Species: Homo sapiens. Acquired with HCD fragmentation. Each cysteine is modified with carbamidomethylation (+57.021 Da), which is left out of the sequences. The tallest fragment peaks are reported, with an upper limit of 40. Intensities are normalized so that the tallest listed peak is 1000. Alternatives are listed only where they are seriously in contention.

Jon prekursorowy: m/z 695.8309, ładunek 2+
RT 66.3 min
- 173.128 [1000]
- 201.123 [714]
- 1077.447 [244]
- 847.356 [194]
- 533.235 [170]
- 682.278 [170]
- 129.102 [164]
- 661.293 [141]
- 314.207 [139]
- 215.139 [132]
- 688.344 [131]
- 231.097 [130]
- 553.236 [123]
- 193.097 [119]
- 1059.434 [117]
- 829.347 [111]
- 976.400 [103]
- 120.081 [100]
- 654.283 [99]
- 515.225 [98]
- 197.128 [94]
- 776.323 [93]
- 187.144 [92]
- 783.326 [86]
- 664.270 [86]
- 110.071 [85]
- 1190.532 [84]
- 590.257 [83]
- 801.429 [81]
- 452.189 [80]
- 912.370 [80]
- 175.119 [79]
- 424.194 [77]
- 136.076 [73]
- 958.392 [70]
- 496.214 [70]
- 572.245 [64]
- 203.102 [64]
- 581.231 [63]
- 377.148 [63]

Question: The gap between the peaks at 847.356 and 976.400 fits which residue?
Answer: A gap of 129.044 fits glutamate (E), residue mass 129.043.

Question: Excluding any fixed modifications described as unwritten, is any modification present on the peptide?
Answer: No modification to report.

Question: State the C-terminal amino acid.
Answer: F, that is, phenylalanine.

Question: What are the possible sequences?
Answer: SLLTEADAGHTEF
Confidence: almost certain
Other candidates: nothing close

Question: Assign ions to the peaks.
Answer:
- 110.071: imm H
- 120.081: imm F
- 173.128: a2
- 187.144: int LT-28
- 197.128: int LT-18
- 201.123: b2
- 203.102: int TE-28
- 215.139: int LT
- 231.097: int TE
- 314.207: b3
- 515.225: y4-18
- 533.235: y4
- 572.245: y5-18
- 590.257: y5
- 661.293: y6
- 776.323: y7
- 829.347: y8-18
- 847.356: y8
- 958.392: y9-18
- 976.400: y9
- 1059.434: y10-18
- 1077.447: y10
- 1190.532: y11